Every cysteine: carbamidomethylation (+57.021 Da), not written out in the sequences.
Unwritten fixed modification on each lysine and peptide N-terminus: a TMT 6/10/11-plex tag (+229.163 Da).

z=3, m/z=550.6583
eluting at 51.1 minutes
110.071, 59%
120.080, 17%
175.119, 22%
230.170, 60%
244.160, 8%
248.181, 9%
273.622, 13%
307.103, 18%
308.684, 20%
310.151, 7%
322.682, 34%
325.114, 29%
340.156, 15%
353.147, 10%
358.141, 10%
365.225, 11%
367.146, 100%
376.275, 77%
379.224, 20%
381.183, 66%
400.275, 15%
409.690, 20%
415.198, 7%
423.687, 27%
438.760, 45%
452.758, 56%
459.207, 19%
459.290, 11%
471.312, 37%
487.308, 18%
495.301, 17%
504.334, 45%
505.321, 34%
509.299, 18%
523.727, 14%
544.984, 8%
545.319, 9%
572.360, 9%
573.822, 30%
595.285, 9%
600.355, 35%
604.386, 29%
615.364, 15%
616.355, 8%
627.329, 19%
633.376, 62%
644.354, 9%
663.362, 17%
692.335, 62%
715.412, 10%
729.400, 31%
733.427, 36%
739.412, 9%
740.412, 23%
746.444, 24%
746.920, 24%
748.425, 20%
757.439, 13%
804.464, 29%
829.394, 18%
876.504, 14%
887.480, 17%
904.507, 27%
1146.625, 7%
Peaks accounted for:
y_1: 376.28
y_3: 633.38
whole tag: 230.17
b_5^2: 452.76
y_2: 504.33
b_3^2: 322.68
b_7^2: 573.82
b_5: 904.51
b_4-NH3: 740.41
b_4^2: 379.22
b_3-NH3: 627.33
b_6^2: 509.30
y_2-NH3: 487.31
b_5-NH3: 887.48
imm(F): 120.08
y_6-NH3^2: 495.30
y_3-H2O: 615.36
y_5-NH3: 876.50
b_4: 757.44
parent-NH3^3 isotope: 545.32
b_3: 644.35
parent-NH3^3: 544.98
a_3: 616.36
y_2-NH3^2: 244.16
b_7: 1146.63
Proposed peptide: REELFIEQK (secure, 99%)
Mods: only the fixed ones
Precursor mass error: -1.4 ppm
Bonds covered: 6 of 8
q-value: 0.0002
Order not fixed by the main ion series: R1-E3
Probable second peptide in the scan: LGAEEM(ox)ALATHHPSAFDR, 4+, precursor 550.28. Ions: y_1 175.12, b_2 400.28, b_3 471.31, y_5 595.29, b_4 600.36, y_6 692.34, b_5 729.40, y_7 829.39

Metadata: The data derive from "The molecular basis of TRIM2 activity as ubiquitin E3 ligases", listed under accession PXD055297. The study's record names Homo sapiens and Mus musculus. Experimental condition: method: TMT isobaric labelling, high pH reversed-phase fractionation, nanoLC-MS/MS DDA; fraction: fraction 10. The proteins were cleaved with trypsin. Ion dissociation was performed by HCD.